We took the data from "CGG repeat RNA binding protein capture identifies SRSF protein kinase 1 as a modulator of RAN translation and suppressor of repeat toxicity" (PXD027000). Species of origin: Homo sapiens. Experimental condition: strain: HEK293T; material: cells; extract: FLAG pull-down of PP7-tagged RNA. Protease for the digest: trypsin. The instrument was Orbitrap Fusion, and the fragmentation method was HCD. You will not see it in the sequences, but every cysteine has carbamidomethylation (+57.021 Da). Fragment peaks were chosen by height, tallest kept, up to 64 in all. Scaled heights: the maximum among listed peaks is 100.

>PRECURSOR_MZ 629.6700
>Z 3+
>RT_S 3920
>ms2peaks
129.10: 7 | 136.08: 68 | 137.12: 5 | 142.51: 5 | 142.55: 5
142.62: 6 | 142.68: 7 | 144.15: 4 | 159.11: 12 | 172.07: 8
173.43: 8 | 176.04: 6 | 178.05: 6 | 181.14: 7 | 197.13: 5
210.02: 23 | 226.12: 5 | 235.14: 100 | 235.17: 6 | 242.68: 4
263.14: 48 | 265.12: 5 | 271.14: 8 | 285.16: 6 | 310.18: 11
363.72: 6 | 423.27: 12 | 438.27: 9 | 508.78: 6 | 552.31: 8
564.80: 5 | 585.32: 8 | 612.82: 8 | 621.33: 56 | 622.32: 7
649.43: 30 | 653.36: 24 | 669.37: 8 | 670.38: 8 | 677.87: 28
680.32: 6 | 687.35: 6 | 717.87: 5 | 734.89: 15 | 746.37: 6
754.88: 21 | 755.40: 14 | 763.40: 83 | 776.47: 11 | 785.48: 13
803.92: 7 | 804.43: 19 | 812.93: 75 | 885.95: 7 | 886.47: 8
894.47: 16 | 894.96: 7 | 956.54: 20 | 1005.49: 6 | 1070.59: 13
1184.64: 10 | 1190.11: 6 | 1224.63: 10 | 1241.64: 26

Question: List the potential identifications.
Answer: VYVGNLGNNGNK[+4.0251]TELER[+6.0201], probability 99%

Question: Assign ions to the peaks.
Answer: y1+ = 181.14, y2+ = 310.18, y3+ = 423.27, y4+ = 552.31, y5+ = 653.36, y6+ = 785.48, y8+ = 956.54, y9+ = 1070.59, y10+ = 1184.64, y11+ = 1241.64, y11++ = 621.33, y12++ = 677.87, y13++ = 734.89, y14++ = 763.40, y15++ = 812.93, y16++ = 894.47, b2+ = 263.14, y11-NH3+ = 1224.63, y11-NH3++ = 612.82, y12-NH3++ = 669.37, y14-NH3++ = 754.88, y15-H2O++ = 803.92, y15-NH3++ = 804.43, y16-NH3++ = 885.95, a2+ = 235.14, int GN = 172.07, int VGN = 271.14, imm(Y) = 136.08

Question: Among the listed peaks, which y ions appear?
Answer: y1, y2, y3, y4, y5, y6, y8, y9, y10, y11, y12, y13, y14, y15 and y16.